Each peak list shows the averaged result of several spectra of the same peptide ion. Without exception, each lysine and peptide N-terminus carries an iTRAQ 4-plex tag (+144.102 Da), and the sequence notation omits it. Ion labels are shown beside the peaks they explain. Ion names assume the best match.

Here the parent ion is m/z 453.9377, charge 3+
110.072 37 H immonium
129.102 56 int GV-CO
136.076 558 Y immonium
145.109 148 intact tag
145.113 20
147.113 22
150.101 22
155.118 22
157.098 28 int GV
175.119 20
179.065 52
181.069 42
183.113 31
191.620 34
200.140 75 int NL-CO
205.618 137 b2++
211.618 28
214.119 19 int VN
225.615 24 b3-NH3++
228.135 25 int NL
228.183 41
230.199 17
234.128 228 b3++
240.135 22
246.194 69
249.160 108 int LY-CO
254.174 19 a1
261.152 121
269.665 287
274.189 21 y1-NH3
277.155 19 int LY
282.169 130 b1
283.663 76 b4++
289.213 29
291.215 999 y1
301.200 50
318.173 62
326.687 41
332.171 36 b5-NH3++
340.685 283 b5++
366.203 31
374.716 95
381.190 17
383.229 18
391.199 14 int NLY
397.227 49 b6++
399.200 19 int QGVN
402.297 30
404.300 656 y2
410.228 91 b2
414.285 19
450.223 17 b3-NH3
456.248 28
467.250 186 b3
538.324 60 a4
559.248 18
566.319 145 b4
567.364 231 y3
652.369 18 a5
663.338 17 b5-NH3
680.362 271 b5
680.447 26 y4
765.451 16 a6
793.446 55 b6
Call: HQGVNLYIK
Est. probability: 0.99
Other possibilities: none in contention
Formula: C57[13C]6H102N16[15N]2O15
Order not shown by the fragments: none

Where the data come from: Sample source (organism): Plasmodium falciparum. Note that fragmentation was by HCD.